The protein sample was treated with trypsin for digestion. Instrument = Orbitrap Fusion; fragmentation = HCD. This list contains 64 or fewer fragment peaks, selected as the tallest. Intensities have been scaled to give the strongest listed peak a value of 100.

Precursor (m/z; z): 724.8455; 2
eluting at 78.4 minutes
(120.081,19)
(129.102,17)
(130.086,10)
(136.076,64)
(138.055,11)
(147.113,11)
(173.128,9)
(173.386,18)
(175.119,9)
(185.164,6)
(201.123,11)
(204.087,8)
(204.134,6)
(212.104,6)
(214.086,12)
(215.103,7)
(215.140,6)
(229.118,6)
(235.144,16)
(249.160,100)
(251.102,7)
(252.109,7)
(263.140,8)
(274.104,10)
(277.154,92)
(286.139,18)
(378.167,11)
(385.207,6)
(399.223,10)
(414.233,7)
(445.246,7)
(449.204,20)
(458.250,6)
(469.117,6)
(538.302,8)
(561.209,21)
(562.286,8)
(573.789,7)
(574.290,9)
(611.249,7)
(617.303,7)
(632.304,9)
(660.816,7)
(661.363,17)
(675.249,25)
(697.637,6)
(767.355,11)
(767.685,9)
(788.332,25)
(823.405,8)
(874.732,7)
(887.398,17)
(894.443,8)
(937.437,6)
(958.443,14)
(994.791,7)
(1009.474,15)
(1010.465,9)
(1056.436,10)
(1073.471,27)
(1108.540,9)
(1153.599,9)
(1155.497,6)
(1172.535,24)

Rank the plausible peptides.
1. IYVDAVINHM(+15.99)SGN | highly likely

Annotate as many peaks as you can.
561.209 -> y5, 675.249 -> y6, 788.332 -> y7, 887.398 -> y8, 958.443 -> y9, 1073.471 -> y10, 1172.535 -> y11, 277.154 -> b2, 562.286 -> b5, 661.363 -> b6, 611.249 -> y6-CH4SO, 823.405 -> y8-CH4SO, 894.443 -> y9-CH4SO, 1009.474 -> y10-CH4SO, 1056.436 -> y10-NH3, 1108.540 -> y11-CH4SO, 1155.497 -> y11-NH3, 249.160 -> a2, 215.103 -> VD internal, 235.144 -> YV-CO internal, 252.109 -> NH internal, 263.140 -> YV internal, 286.139 -> VDA internal, 378.167 -> YVD internal, 385.207 -> VDAV internal, 399.223 -> DAVI internal, 449.204 -> YVDA internal, 136.076 -> immonium Y

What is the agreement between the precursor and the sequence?
The m/z should be 724.8456 in theory, so the error is -0.1 ppm.

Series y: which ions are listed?
y5, y6, y7, y8, y9, y10 and y11.

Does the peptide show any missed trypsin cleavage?
Zero.

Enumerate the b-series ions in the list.
b2, b5 and b6.